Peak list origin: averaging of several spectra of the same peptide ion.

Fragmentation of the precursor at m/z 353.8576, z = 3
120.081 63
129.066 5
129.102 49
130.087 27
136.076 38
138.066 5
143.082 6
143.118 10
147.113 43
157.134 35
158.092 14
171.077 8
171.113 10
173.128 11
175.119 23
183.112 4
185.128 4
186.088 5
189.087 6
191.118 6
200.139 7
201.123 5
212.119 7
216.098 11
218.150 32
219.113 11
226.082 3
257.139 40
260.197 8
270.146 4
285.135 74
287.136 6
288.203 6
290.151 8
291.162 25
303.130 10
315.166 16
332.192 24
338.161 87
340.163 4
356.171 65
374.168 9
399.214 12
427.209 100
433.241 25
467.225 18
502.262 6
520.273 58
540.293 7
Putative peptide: HFAALSTNAK
Match probability: 99%
PTMs: none | Monoisotopic mass: 1058.5509 Da | Matched intensity: 83% | Organism: Escherichia coli | Order taken from the database: H1-F2
Fragment ions:
y1 +K	147.113
y2 +A	218.150
y3 +N	332.192
y4 +T	433.241
y5 +S	520.273
b2 +HF	285.135
b3 +A	356.171
b4 +A	427.209
b5 +L	540.293
y1-H2O	129.102
y1-NH3	130.087
y2-H2O	200.139
y2-NH3	201.123
y3-NH3	315.166
y5-H2O	502.262
b3-H2O	338.161
a2	257.139
a4	399.214
AA internal	143.082
AL-CO internal	157.134
NA-CO internal	158.092
ST-H2O internal	171.077
AL internal	185.128
NA internal	186.088
ST internal	189.087
FA-CO internal	191.118
TN internal	216.098
FA internal	219.113
TNA internal	287.136
FAA internal	290.151
STN internal	303.130
STNA internal	374.168
F immonium	120.081

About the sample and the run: The material is from Escherichia coli. MS2 fragmentation method: HCD.